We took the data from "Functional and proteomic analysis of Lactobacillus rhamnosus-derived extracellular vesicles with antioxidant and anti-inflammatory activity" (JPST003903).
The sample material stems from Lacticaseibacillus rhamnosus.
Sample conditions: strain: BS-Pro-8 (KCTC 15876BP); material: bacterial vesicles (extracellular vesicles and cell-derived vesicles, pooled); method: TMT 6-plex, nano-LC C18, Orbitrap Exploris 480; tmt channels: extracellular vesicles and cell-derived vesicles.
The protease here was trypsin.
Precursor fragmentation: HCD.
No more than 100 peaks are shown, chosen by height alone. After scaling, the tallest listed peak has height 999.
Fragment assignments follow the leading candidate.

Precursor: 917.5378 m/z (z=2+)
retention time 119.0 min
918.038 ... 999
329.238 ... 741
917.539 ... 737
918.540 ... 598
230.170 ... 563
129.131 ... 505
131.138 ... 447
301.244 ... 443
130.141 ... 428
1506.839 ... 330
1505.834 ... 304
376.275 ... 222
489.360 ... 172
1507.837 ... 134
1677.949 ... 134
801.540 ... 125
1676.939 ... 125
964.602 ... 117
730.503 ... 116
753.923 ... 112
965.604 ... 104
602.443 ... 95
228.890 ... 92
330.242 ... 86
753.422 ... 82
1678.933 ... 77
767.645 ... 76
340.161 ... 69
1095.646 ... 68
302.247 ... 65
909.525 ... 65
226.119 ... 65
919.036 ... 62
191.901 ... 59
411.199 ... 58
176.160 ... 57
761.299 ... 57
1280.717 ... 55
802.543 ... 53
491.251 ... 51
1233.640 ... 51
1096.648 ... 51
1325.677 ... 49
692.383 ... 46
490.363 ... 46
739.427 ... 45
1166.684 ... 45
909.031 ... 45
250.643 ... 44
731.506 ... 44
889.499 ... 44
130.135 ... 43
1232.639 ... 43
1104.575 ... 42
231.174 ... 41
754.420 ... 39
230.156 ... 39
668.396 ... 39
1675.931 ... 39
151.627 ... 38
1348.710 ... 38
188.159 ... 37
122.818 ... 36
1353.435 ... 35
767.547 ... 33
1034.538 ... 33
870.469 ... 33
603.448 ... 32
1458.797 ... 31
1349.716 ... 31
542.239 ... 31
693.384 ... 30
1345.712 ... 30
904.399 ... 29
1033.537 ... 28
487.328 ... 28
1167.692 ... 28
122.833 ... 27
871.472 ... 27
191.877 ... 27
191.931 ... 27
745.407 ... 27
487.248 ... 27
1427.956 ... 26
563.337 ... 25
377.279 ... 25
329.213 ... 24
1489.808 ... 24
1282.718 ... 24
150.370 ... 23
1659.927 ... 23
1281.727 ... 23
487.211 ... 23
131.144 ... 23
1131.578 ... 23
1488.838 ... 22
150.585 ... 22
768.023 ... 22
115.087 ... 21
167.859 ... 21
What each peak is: p++ iso1 at 918.038, b1 at 329.238, p++ at 917.539, p++ iso2 at 918.540, cleaved tag at 230.170, tag reporter at 129.131, tag reporter at 131.138, a1 at 301.244, tag reporter at 130.141, y11 iso1 at 1506.839, y11 at 1505.834, y1 at 376.275, y2 at 489.360, y11 iso2 at 1507.837, y5 at 801.540, y6 at 964.602, y4 at 730.503, y11++ iso1 at 753.923, y6 iso1 at 965.604, y3 at 602.443, b1 iso1 at 330.242, y11++ at 753.422, int(PQN) at 340.161, y7 at 1095.646, a1 iso1 at 302.247, p-NH3++ iso1 at 909.525, int(PQ) at 226.119, p++ iso3 at 919.036, int(PQNA) at 411.199, y9 at 1280.717, y5 iso1 at 802.543, b9 iso1 at 1233.640, y7 iso1 at 1096.648, y2 iso1 at 490.363, b5 at 739.427, y8 at 1166.684, p-NH3++ at 909.031, y4 iso1 at 731.506, tag reporter at 130.135, b9 at 1232.639, b8 at 1104.575, cleaved tag iso1 at 231.174, y11++ iso2 at 754.420, b4 at 668.396, b7 iso1 at 1034.538, b6 at 870.469, y3 iso1 at 603.448, b11 at 1458.797, int(PQNAM) at 542.239, b10 at 1345.712, b7 at 1033.537, y8 iso1 at 1167.692, b6 iso1 at 871.472, y1 iso1 at 377.279, y9 iso1 at 1281.727, tag reporter at 131.144
Peptide: (tmt)-VPQNAMYAQILK(tmt)
Assignment confidence: 99%
Modified residues: a TMT 6/10/11-plex tag on the N-terminus and a TMT 6/10/11-plex tag on K12
Mass error: +1.2 ppm
Observed mass: 1833.061 Da